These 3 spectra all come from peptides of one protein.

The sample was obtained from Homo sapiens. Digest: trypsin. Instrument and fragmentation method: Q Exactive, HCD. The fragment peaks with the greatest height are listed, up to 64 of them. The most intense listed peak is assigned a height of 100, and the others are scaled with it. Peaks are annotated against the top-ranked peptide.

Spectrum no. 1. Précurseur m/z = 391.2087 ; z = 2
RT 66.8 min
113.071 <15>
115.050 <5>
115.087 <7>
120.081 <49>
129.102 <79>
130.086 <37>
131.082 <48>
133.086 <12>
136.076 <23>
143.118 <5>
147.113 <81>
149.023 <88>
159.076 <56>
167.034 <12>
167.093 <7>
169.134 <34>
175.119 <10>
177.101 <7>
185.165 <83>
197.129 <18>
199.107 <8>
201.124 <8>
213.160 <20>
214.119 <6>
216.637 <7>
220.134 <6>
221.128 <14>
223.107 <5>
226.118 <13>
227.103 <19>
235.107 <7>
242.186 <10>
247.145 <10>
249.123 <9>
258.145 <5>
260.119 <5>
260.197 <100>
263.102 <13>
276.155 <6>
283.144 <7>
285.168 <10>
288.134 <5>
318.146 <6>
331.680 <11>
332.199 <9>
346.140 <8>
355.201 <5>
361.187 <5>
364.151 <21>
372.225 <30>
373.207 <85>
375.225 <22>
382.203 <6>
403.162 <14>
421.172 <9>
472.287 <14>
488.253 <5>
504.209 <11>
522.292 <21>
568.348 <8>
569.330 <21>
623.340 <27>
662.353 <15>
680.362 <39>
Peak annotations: y1 147.113, y2 260.197, y3 375.225, y4 522.292, y5 623.340, y6 680.362, b2 159.076, y1-H2O 129.102, y1-NH3 130.086, y2-H2O 242.186, y6-H2O 662.353, y6-H2O(2+) 331.680, b5-H2O 504.209, a2 131.082, prec-H2O(2+) 382.203, int(TFD-H2O) 346.140, int(TFD) 364.151, int(GTFD) 421.172, F immonium 120.081
Peptide candidates:
1) TGTFDLK | 99%

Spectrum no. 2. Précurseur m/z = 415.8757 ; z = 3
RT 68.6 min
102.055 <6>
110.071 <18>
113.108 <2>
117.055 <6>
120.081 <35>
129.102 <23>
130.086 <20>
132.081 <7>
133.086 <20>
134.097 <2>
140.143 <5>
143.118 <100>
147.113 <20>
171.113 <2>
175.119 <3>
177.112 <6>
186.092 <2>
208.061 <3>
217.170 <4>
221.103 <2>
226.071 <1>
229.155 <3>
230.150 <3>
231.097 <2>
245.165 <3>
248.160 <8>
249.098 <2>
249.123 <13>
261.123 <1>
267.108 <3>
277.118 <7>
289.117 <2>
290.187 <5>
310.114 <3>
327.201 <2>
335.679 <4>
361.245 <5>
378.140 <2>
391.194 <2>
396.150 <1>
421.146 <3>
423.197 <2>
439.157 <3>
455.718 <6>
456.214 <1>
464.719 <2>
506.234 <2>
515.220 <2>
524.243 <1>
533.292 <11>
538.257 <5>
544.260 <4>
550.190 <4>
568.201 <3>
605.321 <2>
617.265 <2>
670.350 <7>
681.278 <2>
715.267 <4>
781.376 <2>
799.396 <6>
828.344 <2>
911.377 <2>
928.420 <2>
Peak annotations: y1 147.113, y2 248.160, y3 361.245, y5 533.292, y6 670.350, y6(2+) 335.679, y7 799.396, y8(2+) 464.719, y9(2+) 538.257, b1 171.113, y1-H2O 129.102, y1-NH3 130.086, y2-H2O 230.150, y7-H2O 781.376, y7-H2O(2+) 391.194, y8-H2O(2+) 455.718, a1 143.118, a2 290.187, int(EH-H2O) 249.098, int(FE-CO) 249.123, int(EH) 267.108, int(FE) 277.118, int(HGD) 310.114, int(EEH-H2O) 378.140, int(EEH) 396.150, int(HGDL) 423.197, int(EHGD) 439.157, E immonium 102.055, H immonium 110.071, F immonium 120.081
Peptide candidates:
1) (+57.02)-IFEEHGDLTK | 90%

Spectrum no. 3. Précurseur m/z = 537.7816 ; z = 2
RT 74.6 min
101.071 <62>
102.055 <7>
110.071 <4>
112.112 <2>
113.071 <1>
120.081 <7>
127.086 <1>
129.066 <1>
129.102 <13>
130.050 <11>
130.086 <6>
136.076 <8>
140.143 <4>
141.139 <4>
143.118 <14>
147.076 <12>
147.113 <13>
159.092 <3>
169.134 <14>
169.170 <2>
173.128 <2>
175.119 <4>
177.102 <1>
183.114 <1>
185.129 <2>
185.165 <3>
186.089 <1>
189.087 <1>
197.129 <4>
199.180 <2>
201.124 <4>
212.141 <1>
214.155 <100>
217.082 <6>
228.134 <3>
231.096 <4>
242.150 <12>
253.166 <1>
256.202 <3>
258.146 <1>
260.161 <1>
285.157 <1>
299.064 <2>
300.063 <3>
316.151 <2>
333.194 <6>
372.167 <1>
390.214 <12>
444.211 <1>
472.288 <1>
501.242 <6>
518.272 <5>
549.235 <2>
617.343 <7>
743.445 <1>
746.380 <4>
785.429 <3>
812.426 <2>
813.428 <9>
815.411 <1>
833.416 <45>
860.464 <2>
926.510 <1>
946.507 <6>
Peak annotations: y1 147.113, y2 333.194, y3 390.214, y4 518.272, y5 617.343, y6 746.380, y7 833.416, y8 946.507, b1 129.066, b2 242.150, y1-H2O 129.102, y1-NH3 130.086, y4-NH3 501.242, y7-H2O 815.411, a1 101.071, a2 214.155, int(LS-CO) 173.128, int(LS-H2O) 183.114, int(QG) 186.089, int(SE-CO) 189.087, int(LS) 201.124, int(SE) 217.082, int(VQ) 228.134, int(VQG) 285.157, int(SEV) 316.151, int(QGW) 372.167, int(SEVQ) 444.211, E immonium 102.055, W immonium 159.092
Peptide candidates:
1) (+57.02)-ALSEVQGWK | 85%

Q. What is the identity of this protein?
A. Serpin A12 (SERPINA12, Q8IW75).

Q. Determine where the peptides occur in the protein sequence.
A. ALSEVQGWK (32-40), TGTFDLK (314-320), IFEEHGDLTK (331-340).

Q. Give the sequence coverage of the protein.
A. They account for 26 of the protein's 414 residues (6%).